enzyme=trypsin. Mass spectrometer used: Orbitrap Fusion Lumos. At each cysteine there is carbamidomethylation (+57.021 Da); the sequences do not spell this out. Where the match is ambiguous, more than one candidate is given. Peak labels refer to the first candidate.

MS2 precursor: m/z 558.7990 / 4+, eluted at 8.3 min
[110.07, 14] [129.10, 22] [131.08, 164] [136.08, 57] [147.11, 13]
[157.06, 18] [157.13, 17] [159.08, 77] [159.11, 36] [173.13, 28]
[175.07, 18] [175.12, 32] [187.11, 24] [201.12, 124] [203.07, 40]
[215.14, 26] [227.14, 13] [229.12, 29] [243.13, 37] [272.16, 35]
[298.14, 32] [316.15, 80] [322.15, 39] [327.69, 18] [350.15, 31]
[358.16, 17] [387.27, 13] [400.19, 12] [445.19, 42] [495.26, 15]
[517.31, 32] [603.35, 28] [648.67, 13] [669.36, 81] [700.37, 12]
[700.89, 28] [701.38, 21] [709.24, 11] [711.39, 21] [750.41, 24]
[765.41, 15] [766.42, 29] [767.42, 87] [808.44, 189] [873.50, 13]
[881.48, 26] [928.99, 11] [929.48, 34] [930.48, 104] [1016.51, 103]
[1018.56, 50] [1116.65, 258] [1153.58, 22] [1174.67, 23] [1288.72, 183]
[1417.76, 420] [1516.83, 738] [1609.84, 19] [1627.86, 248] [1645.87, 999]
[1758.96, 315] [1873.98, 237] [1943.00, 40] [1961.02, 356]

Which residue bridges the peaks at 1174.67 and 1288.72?
Here the gap is 114.05, a match for asparagine (N) with its residue mass of 114.04.

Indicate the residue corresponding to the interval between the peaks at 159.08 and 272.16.
Observed 113.08, residue mass 113.08, matched to leucine or isoleucine (L/I).

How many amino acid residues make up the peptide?
It contains 20 residues.

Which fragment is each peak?
imm H at 110.07 | a2 at 131.08 | b2 at 159.08 | internal-IS-CO at 173.13 | internal-SD-CO at 175.07 | y1 at 175.12 | internal-IS at 201.12 | internal-SD at 203.07 | internal-IE-CO at 215.14 | internal-DI at 229.12 | internal-IE at 243.13 | b3 at 272.16 | internal-ISD-H2O at 298.14 | internal-ISD at 316.15 | y5++ at 327.69 | internal-DIE at 358.16 | internal-ENR at 400.19 | internal-SDIE at 445.19 | y4 at 517.31 | y12-H2O++ at 700.37 | y6 at 711.39 | y13-NH3++ at 750.41 | y7 at 808.44 | y16-NH3++ at 928.99 | y10 at 1174.67 | y11 at 1288.72 | y12 at 1417.76 | y13 at 1516.83 | y14-H2O at 1627.86 | y14 at 1645.87 | y15 at 1758.96 | y16 at 1873.98 | y17-H2O at 1943.00 | y17 at 1961.02

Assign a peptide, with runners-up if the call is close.
SAISDIEVENRPLPGHTQLR
Chance of being right: 0.99
Other contenders: none in contention

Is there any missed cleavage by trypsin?
Missed sites: 0.